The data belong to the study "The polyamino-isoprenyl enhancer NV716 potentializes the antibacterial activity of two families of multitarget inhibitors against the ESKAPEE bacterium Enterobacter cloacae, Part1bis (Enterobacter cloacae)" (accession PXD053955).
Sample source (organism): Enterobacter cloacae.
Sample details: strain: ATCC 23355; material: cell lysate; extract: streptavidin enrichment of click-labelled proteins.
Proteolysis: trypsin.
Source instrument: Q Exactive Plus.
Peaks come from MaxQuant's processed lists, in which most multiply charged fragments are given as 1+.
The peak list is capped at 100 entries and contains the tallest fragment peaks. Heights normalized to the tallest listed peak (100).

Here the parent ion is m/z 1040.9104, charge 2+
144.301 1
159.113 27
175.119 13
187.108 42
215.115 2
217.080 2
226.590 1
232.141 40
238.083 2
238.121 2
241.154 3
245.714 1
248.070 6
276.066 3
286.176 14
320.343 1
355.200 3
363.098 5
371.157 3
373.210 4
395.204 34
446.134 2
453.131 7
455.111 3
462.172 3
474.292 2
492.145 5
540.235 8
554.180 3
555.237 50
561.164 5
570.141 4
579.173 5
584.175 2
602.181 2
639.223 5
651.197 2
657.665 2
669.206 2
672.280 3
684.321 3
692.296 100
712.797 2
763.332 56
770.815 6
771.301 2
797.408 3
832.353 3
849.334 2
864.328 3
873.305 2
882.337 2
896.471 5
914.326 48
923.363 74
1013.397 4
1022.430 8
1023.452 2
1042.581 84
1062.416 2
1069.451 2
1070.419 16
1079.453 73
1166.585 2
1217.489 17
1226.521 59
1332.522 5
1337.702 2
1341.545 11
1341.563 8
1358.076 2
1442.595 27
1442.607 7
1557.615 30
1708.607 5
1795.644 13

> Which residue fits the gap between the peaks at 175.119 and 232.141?
The step is 57.022; glycine (G) has residue mass 57.021 and matches it.

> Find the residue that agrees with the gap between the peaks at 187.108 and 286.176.
The match is valine (V): gap 99.068, residue mass 99.068.

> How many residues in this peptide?
Residue count: 18.

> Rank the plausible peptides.
SVVSC(triox)DTDFGVC(cam)AHC(cam)YGR
Estimated confidence: fairly high

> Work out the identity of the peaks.
- 159.11: a2
- 175.12: y1
- 187.11: b2
- 215.12: y2-NH3
- 232.14: y2
- 286.18: b3
- 355.20: b4-H2O
- 373.21: b4
- 395.20: y3
- 453.13: internal VSC(triox)D
- 455.11: internal SC(triox)DT
- 540.24: y9 2+
- 555.24: y4
- 639.22: b6
- 692.30: y5
- 712.80: y12-H2O 2+
- 763.33: y6
- 923.36: y7
- 1022.43: y8
- 1062.42: y9-NH3
- 1079.45: y9
- 1226.52: y10
- 1341.55: y11
- 1442.60: y12
- 1557.62: y13
- 1708.61: y14
- 1795.64: y15

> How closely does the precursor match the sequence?
The theoretical value, m/z 1040.9115, yields a relative error of -1.1 ppm.

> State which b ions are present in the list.
b2, b3, b4 and b6.

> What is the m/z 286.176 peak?
At m/z 286.176: b3, corresponding to the first 3 residues (SVV), charge 1+.